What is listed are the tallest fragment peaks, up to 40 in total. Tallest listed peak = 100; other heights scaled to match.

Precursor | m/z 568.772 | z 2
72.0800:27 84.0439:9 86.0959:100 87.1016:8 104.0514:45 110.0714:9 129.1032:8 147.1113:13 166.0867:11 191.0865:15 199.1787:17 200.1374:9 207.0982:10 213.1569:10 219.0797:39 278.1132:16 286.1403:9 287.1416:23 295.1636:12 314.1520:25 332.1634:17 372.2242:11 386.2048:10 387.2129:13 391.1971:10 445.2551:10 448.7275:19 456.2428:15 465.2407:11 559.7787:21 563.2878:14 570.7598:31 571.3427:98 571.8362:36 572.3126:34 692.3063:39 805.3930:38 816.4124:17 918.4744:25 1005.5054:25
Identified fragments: y1 +K = 147.1113, y6 = 692.3063, y7 +I = 805.3930, y8 +I = 918.4744, y9 +S = 1005.5054, b2 +MS = 219.0797, b3 +I = 332.1634, y1-H2O = 129.1032, b3-H2O = 314.1520, a2 = 191.0865, parent-H2O^2 = 559.7787, Imm-E-H2O = 84.0439, Imm-L/I = 86.0959, Imm-M = 104.0514
Possible sequences:
#1 MSIIEEGTEK, probability 90%
Calculated monoisotopic mass: 1135.5431 Da
Explained intensity: 46%
Bonds covered: 5 of 9
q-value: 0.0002
Protein's organism: Methylotuvimicrobium alcaliphilum
Neutral mass: 1135.529 Da
Residues whose order the peaks leave open: E5-E9

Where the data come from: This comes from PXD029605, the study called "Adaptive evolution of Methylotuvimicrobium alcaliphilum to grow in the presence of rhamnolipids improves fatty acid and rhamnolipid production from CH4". The sample was taken from Methylotuvimicrobium alcaliphilum 20Z. Recorded for this sample: material: cells; medium: Pi medium with methane. Proteins were digested with trypsin. Instrument = 6550 iFunnel Q-TOF LC/MS.